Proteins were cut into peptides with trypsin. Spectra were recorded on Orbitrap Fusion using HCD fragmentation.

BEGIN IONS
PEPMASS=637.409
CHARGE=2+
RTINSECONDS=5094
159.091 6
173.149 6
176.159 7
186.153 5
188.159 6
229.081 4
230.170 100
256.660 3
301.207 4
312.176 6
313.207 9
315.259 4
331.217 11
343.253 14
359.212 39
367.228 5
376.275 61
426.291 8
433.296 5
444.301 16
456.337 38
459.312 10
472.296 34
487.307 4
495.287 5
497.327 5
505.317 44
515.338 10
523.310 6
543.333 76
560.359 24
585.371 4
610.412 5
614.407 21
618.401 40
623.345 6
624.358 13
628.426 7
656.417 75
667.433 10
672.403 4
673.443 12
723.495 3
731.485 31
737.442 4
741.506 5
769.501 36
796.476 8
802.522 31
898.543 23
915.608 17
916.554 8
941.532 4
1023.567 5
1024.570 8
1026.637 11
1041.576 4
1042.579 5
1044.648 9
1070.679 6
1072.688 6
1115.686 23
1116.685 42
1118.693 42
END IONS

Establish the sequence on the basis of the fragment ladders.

From precursor m/z 637.409 and charge 2+, the neutral mass comes to 1272.803 Da.

y ladder, read from the C-terminal end, beginning with water plus a proton (19.018):
y1 376.275: +357.257 = K(+229.16)
y2 505.317: +129.042 = E
y3 618.401: +113.084 = L/I
y4 731.485: +113.084 = L/I
y5 802.522: +71.037 = A
y6 915.608: +113.086 = L/I
Step from the last y ion to MH+: 358.20 = E with the terminal +229.16

The b ions, taken from the N-terminus, build up from a proton (1.007):
b1 359.212: +358.205 = E with the terminal +229.16
b2 472.296: +113.084 = L/I
b3 543.333: +71.037 = A
b4 656.417: +113.084 = L/I
b5 769.501: +113.084 = L/I
b6 898.543: +129.042 = E
Between the last b ion and the whole peptide (MH+ - H2O): 357.26 = K(+229.16)

So the match is [+229.1629]-ELALIEK[+229.1629], and its mass works out to 1272.806 Da. Telling L from I takes more than these masses.

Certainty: 99%
What each peak is:
mz,ion
230.170,cleaved tag
543.333,b3+
656.417,b4+
376.275,y1+
505.317,y2+
618.401,y3+
359.212,b1+
769.501,b5+
472.296,b2+
802.522,y5+
731.485,y4+
898.543,b6+
915.608,y6+
444.301,a2+
331.217,a1+
515.338,a3+
628.426,a4+
741.506,a5+
487.307,y2-H2O+